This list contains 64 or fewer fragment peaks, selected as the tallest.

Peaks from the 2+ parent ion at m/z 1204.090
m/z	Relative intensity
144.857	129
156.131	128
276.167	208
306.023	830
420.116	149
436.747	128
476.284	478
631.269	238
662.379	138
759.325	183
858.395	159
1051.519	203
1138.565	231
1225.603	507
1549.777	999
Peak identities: 276.167: y2 | 476.284: y4 | 631.269: b8 | 662.379: y6 | 759.325: b9 | 858.395: b10 | 1138.565: y12 | 1225.603: y13 | 1549.777: y17
Best hit: (+42.01)-ASASGSGAQVGGPISSGSSASSVTVTR
Certainty: 35%
Not ruled out: -

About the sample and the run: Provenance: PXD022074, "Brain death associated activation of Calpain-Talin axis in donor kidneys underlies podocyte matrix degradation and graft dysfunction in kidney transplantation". Derived from Homo sapiens. Conditions of this sample: run type: fraction series; material: kidney cortex biopsy, pooled; fraction: gel slice 10. Protein digestion was performed with trypsin. Instrument | Q Exactive HF.